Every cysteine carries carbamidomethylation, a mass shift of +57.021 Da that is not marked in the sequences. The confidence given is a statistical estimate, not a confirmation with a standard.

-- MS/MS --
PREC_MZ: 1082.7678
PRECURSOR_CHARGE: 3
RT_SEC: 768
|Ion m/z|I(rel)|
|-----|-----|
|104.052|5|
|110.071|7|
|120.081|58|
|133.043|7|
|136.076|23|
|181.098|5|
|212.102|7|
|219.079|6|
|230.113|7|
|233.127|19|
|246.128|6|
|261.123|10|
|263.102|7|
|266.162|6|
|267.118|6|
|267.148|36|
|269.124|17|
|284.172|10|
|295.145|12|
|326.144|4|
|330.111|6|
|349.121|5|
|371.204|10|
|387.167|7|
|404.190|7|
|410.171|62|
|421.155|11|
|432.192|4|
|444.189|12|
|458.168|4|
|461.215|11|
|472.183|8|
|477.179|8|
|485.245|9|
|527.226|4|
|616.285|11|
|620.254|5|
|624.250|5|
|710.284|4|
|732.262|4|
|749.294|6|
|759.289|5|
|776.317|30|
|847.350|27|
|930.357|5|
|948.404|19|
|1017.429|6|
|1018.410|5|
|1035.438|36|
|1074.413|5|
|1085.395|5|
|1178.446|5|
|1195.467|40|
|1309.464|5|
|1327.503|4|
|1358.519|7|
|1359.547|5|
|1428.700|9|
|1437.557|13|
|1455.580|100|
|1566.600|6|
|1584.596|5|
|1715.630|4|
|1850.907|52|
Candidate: FFDMTQCIGPNGYMEPYCSTACMNSHK, probability 99%
Molecular formula: C137H200N36O44S6 | Monoisotopic mass: 3245.2843 Da | Error: -0.9 ppm | Matched intensity: 75% | Bond coverage: 14 of 26 | Observed mass: 3245.282 Da | Residues the ladder does not order: M4-C7, I8-E15, H26-K27
Fragment ions: 104.052 is immonium M, 110.071 is immonium H, 120.081 is immonium F, 133.043 is immonium C(cam), 136.076 is immonium Y, 212.102 is PN internal, 230.113 is TQ internal, 233.127 is PY-CO internal, 261.123 is PY internal, 263.102 is FD internal, 266.162 is y2-H2O, 267.148 is a2, 269.124 is GPN internal, 284.172 is y2, 295.145 is b2, 326.144 is GPNG internal, 371.204 is y3, 410.171 is b3, 421.155 is PYC internal, 485.245 is y4, 616.285 is y5, 624.250 is b5-H2O, 759.289 is y6-NH3, 776.317 is y6, 847.350 is y7, 930.357 is b7, 948.404 is y8, 1017.429 is y9-H2O, 1018.410 is y9-NH3, 1035.438 is y9, 1178.446 is y10-NH3, 1195.467 is y10, 1358.519 is y11, 1437.557 is y12-H2O, 1455.580 is y12, 1566.600 is y13-H2O

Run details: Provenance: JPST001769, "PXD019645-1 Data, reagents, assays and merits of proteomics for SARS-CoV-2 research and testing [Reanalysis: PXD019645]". Proteins were cut into peptides with trypsin. These spectra were measured on Orbitrap Fusion Lumos.